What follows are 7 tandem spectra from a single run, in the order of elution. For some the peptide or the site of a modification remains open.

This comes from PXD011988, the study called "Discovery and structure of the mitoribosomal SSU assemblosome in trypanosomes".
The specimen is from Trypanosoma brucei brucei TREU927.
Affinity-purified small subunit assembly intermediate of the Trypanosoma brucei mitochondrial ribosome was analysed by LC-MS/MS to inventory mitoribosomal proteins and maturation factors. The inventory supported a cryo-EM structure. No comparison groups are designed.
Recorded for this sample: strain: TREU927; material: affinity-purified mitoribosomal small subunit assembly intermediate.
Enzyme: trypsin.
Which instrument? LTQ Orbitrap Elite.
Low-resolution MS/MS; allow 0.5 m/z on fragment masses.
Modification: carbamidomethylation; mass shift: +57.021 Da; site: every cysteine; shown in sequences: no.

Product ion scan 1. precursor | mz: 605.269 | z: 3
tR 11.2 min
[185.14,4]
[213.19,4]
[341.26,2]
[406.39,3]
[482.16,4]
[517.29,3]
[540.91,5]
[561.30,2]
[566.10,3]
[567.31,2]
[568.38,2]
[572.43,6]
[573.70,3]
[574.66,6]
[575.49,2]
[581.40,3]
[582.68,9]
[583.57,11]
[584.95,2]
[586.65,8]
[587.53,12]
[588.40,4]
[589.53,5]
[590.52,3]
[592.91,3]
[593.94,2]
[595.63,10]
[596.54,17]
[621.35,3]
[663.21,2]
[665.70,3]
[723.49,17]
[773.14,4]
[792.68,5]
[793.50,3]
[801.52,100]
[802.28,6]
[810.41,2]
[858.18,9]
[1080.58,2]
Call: VLGVDAEHNNDN(deam)ESSGR (50%); or VLGVDAEHN(deam)NDNESSGR (25%); or VLGVDAEHNN(deam)DNESSGR (25%)
The site of the modification is ambiguous.
Source protein: Uncharacterized protein (Tb08.28L1.130, Q57YZ6)
Matched peaks under the best match: {"801.52": "y15(2+)", "723.49": "y13(2+)", "858.18": "y16(2+)", "582.68": "b11(2+)", "773.14": "y14(2+)", "213.19": "b2", "406.39": "y4", "665.70": "y12(2+)", "517.29": "y5-H2O", "341.26": "a4"}

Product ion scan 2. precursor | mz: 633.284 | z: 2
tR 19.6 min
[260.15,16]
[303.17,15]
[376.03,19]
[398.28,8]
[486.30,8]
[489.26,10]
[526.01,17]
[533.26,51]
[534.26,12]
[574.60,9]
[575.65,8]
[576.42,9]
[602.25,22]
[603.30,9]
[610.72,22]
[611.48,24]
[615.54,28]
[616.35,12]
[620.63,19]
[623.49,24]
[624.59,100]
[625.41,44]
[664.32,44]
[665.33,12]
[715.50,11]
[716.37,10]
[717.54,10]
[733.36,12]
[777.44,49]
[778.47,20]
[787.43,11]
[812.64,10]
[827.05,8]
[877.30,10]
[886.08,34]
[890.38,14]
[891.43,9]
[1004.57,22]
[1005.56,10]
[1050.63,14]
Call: NTCILMN(deam)DQR (90%)
Bond coverage: 7 of 9 | Source protein: 50S ribosomal protein L14, putative (Tb04.5E12.640, Q580C1)
Matched peaks: {"624.59": "prec-H2O(2+)", "533.26": "y4", "777.44": "y6", "664.32": "y5", "602.25": "b5", "778.47": "y6+i", "376.03": "b3", "526.01": "y8(2+)", "303.17": "y2", "890.38": "y7", "1050.63": "y8", "665.33": "y5+i", "534.26": "y4+i", "733.36": "b6", "489.26": "b4", "891.43": "y7+i", "603.30": "b5+i", "576.42": "y9(2+)"}

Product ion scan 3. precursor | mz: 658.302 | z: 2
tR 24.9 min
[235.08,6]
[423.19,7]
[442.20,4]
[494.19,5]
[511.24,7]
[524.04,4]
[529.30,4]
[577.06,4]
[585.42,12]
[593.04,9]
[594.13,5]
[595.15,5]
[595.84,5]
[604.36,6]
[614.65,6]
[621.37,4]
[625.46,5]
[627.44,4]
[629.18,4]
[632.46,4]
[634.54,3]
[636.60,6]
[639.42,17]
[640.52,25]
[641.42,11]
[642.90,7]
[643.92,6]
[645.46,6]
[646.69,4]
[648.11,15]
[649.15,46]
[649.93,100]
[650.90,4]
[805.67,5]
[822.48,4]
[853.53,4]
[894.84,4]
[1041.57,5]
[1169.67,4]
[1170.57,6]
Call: QAQMLVESMEK + a sodium ion in place of a proton (+21.982 Da) (site open) (25%)
Matched peaks: {"649.15": "prec-H2O(2+)", "585.42": "y10-H2O(2+)", "1170.57": "y10-NH3", "494.19": "y4", "442.20": "b4-NH3", "822.48": "b7"}

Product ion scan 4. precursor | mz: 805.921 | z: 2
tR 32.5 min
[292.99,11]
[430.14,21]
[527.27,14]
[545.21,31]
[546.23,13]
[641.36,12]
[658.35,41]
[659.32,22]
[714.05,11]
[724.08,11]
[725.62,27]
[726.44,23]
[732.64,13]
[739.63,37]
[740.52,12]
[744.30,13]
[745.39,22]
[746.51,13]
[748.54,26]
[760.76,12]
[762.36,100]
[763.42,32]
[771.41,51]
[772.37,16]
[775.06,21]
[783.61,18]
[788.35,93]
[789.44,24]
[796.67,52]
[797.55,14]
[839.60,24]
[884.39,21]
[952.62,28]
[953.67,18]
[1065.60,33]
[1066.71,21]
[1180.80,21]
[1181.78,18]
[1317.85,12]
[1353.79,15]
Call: KQVEQLLLLDHCN picked at isotope +1 (99%)
Bond coverage: 8 of 12 | Source protein: Uncharacterized protein (Tb08.5H5.930, Q57UG8)
Matched peaks: {"796.67": "prec-H2O(2+)", "771.41": "y6", "658.35": "y5", "739.63": "b12(2+)", "1065.60": "b9", "545.21": "y4", "952.62": "b8", "839.60": "b7", "659.32": "y5+i", "884.39": "y7", "430.14": "y3", "1066.71": "b9+i", "1180.80": "b10", "1181.78": "b10+i", "953.67": "b8+i", "772.37": "y6+i", "1353.79": "y11", "527.27": "y4-H2O", "546.23": "y4+i", "641.36": "y5-NH3", "1317.85": "b11", "292.99": "y2"}

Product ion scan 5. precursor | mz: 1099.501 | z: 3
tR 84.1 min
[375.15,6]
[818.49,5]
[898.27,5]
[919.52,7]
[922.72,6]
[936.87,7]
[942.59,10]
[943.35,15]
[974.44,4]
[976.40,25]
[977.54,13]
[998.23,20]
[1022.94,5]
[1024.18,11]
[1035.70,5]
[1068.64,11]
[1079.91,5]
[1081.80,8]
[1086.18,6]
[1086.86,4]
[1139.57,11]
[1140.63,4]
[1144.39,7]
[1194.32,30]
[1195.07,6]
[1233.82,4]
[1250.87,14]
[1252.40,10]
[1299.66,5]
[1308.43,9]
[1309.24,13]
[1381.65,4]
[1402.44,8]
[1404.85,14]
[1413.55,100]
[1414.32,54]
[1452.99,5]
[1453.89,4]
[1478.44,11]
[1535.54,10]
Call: EVNEPLDLTDSTETMFAELYGTDQSINNK and a sodium ion in place of a proton (+21.982 Da), position not fixed by the fragments (40%)
Matched peaks: {"1413.55": "y25(2+)", "1194.32": "y21(2+)", "976.40": "y9", "1250.87": "y22(2+)", "977.54": "y9+i", "1139.57": "y10", "1252.40": "y11", "1308.43": "y23(2+)", "919.52": "y8", "1086.18": "y19(2+)", "375.15": "y3", "818.49": "y7", "1022.94": "b18(2+)", "1140.63": "y10+i", "1381.65": "y12"}

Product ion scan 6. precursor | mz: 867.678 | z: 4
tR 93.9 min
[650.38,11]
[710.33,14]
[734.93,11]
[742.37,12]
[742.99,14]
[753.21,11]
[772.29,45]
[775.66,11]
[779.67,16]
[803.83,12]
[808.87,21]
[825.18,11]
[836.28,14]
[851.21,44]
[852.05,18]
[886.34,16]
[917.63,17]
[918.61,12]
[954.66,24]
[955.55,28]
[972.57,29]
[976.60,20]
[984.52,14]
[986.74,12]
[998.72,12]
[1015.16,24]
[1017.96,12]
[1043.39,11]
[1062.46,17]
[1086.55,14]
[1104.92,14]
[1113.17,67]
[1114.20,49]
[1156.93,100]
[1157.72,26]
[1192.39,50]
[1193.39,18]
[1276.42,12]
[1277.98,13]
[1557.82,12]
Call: HFMVGSLLSLASPVGIWDPYDVQPQVFALDK with a calcium ion in place of two protons (+37.947 Da); the site is not settled (40%)
Matched peaks: {"1156.93": "y20(2+)", "1113.17": "y19(2+)", "1192.39": "y21(2+)", "772.29": "b7", "972.57": "b9", "954.66": "b9-H2O", "1015.16": "y17(2+)", "917.63": "y8", "779.67": "y13(2+)", "1086.55": "b20(2+)", "1276.42": "b23(2+)", "1557.82": "y13", "986.74": "y16(2+)", "918.61": "y8+i"}

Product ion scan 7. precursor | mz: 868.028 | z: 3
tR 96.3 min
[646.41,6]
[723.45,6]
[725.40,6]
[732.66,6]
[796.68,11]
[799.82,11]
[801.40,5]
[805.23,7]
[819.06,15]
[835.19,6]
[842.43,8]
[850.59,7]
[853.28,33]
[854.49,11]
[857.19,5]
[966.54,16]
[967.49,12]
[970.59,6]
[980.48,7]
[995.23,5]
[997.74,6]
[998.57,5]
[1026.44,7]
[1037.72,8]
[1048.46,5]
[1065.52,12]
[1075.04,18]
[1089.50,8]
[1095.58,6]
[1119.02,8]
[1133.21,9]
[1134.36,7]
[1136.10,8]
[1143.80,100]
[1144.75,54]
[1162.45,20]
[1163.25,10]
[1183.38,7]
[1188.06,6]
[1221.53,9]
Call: no peptide assigned